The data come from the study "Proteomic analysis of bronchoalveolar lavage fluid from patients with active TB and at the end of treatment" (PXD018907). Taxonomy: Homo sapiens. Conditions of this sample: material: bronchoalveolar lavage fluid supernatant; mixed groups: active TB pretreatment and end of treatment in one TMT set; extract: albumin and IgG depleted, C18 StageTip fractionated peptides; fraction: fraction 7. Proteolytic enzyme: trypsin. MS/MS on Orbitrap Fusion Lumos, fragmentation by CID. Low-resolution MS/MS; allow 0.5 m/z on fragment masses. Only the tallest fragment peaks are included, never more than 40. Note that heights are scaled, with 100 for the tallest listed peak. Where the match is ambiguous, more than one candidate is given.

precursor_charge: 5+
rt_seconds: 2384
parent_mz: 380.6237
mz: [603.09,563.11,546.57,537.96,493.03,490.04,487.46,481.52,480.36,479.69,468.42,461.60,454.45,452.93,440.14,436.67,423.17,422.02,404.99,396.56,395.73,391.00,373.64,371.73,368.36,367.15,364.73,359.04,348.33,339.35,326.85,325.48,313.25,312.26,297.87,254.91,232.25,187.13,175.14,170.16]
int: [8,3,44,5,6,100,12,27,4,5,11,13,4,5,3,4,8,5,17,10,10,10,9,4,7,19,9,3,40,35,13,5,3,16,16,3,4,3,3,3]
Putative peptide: (+229.16)-HLNTLLGERPVQHR
Chance of being right: 0.99
Modified residues: a TMT 6/10/11-plex tag on the N-terminus
Elemental formula: C80[13C]4H140N27[15N]O22
Monoisotopic mass: 1898.0802 Da
Mass error: +1.0 ppm
Share of listed intensity explained: 68%
Cleavages seen: 8 of 13
Protein: Macrophage-capping protein (CAPG, P40121)
Location: 83-96
Taxon: Homo sapiens
Specificity: one end was not made by the enzyme
Fragment matches: y1 at 175.14, y2 at 312.26, y3 at 440.14, y9^2+ at 546.57, y9^3+ at 364.73, y10^2+ at 603.09, b1 at 367.15, b2 at 480.36, b3^2+ at 297.87, b4^2+ at 348.33, b5^2+ at 404.99, b11^3+ at 487.46, y3-17 at 423.17, a1 at 339.35, y7^2+ or b6^2+ at 461.60, b7^2+ or y8^2+ at 490.04